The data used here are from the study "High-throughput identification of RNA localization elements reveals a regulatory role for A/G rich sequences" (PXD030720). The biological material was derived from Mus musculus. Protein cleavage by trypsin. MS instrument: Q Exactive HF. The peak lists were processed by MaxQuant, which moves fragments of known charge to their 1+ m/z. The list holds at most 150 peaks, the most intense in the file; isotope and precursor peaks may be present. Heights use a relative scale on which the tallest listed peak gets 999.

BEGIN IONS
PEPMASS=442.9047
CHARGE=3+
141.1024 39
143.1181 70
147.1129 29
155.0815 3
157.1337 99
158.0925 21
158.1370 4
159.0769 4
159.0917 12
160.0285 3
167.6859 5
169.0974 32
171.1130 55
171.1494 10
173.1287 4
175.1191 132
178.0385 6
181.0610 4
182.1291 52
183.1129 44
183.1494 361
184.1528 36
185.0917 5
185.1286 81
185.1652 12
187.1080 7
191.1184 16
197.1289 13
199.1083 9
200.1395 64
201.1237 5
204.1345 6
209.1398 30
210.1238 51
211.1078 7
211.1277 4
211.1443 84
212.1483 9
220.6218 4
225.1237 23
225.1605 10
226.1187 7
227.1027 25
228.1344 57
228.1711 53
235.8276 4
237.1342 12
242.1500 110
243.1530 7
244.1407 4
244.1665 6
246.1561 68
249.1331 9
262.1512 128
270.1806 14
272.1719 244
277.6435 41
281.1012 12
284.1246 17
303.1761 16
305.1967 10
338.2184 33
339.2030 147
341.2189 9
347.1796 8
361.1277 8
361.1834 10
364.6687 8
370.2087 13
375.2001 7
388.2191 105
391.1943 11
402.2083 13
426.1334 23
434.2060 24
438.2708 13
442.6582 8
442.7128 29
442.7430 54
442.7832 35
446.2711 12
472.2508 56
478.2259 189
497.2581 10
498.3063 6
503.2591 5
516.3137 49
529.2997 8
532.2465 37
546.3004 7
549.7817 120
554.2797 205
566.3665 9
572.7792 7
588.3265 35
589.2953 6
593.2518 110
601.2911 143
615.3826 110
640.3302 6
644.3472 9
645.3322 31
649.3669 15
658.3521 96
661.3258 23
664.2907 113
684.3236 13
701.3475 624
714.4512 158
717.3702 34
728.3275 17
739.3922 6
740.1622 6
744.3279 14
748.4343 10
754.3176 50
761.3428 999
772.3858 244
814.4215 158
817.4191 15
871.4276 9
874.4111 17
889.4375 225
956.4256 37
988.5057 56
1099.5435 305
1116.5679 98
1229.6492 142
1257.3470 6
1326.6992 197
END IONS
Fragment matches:
| m/z | ion |
|---|---|
| 141.1024 | PA-28 internal |
| 158.0925 | y(1)-17 |
| 169.0974 | PA internal |
| 175.1191 | y(1) |
| 183.1494 | a(2) |
| 184.1528 | a(2) 13C |
| 200.1395 | QV-28 internal |
| 211.1443 | b(2) |
| 212.1483 | b(2) 13C |
| 228.1344 | QV internal |
| 228.1711 | VK internal |
| 242.1500 | IQ internal |
| 243.1530 | IQ internal 13C |
| 244.1407 | y(2)-18 |
| 262.1512 | y(2) |
| 284.1246 | PAD internal |
| 339.2030 | b(3) |
| 341.2189 | IQV internal |
| 391.1943 | y(3) |
| 438.2708 | b(4) |
| 478.2259 | y(4) |
| 549.7817 | y(10)-18(2+) |
| 566.3665 | b(5) |
| 593.2518 | y(5) |
| 664.2907 | y(6) |
| 761.3428 | y(7) |
| 871.4276 | y(8)-18 |
| 889.4375 | y(8) |
| 988.5057 | y(9) |
| 1099.5435 | y(10)-17 |
| 1116.5679 | y(10) |
| 1229.6492 | y(11) |
| 1326.6992 | p |
Call: PIQVKPADSESR
Confidence: very high, 99%
Modifications: none
Monoisotopic mass: 1325.6939 Da
Explained intensity: 51%
Bonds covered: 11 of 11
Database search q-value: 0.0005
Order taken from the database: none